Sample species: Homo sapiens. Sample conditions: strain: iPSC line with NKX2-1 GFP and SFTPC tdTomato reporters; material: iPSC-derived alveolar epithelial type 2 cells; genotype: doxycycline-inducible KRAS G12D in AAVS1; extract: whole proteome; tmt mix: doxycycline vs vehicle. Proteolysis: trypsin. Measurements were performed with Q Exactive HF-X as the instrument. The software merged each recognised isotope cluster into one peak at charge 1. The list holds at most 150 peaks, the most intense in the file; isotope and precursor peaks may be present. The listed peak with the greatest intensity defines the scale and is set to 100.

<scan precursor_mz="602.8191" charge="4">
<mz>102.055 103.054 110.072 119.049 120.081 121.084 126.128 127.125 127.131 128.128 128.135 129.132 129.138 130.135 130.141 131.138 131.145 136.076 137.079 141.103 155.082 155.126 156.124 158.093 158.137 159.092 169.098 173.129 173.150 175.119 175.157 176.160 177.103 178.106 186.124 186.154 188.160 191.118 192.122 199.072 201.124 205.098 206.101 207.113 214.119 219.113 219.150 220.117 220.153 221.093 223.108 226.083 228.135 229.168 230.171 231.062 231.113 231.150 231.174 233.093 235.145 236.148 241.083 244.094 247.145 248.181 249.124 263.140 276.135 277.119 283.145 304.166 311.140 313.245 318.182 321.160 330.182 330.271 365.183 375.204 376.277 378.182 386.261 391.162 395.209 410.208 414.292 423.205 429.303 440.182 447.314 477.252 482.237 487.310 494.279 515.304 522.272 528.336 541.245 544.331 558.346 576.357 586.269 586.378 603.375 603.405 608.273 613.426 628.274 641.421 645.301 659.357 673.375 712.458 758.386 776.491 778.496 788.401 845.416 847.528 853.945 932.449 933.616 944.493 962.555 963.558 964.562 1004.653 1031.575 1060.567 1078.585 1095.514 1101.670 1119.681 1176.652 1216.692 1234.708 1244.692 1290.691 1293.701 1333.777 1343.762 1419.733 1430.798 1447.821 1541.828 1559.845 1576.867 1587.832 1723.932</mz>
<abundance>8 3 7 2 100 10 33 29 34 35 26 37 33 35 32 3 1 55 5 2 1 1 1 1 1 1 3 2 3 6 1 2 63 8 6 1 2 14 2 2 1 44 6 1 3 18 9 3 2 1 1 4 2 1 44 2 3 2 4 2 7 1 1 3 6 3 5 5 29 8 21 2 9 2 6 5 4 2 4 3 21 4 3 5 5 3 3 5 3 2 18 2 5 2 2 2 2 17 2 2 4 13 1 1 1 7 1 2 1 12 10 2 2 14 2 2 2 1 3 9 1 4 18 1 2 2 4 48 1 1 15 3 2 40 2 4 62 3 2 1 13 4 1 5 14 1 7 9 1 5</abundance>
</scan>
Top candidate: GFAFVYFENVDDAK[TMT6plex]EAK[TMT6plex] - secure, 99%
Calculated monoisotopic mass: 2407.2466 Da; Precursor error: +0.3 ppm; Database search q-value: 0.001; From protein: Transformer-2 protein homolog beta (TRA2B, P62995); Order not fixed by the main ion series: G1-F2
Identified fragments: 102.055 [immonium E], 120.081 [immonium F], 121.084 [immonium F iso1], 126.128 [reporter ion], 127.125 [reporter ion], 127.131 [reporter ion], 128.128 [reporter ion], 128.135 [reporter ion], 129.132 [reporter ion], 129.138 [reporter ion], 130.135 [reporter ion], 130.141 [reporter ion], 131.138 [reporter ion], 131.145 [reporter ion], 136.076 [immonium Y], 137.079 [immonium Y iso1], 177.103 [a2], 178.106 [a2 iso1], 186.124 [NV-CO internal], 191.118 [FA-CO internal], 192.122 [FA-CO internal iso1], 205.098 [b2], 206.101 [b2 iso1], 214.119 [NV internal], 219.113 [FA internal], 219.150 [FV-CO internal], 220.117 [FA internal iso1], 220.153 [FV-CO internal iso1], 226.083 [EN-H2O internal], 230.171 [tag ion], 231.062 [DD internal], 235.145 [VY-CO internal], 236.148 [VY-CO internal iso1], 244.094 [EN internal], 247.145 [FV internal], 249.124 [FE-CO internal], 263.140 [VY internal], 276.135 [b3], 277.119 [FE internal], 283.145 [YF-CO internal], 311.140 [YF internal], 318.182 [AFV internal], 376.277 [y1], 391.162 [FEN internal], 395.209 [a4], 410.208 [FVY internal], 423.205 [b4], 429.303 [y2-H2O], 440.182 [YFE internal], 447.314 [y2], 487.310 [K[TMT6plex]E internal], 494.279 [a5], 522.272 [b5], 544.331 [DAK[TMT6plex] internal], 558.346 [y3-H2O], 576.357 [y3], 659.357 [DDAK[TMT6plex] internal], 673.375 [DAK[TMT6plex]E internal], 933.616 [y4], 1004.653 [y5], 1101.670 [y6-H2O], 1119.681 [y6], 1216.692 [y7-H2O], 1234.708 [y7], 1333.777 [y8], 1430.798 [y9-NH3], 1447.821 [y9], 1559.845 [y10-NH3], 1576.867 [y10], 1723.932 [y11]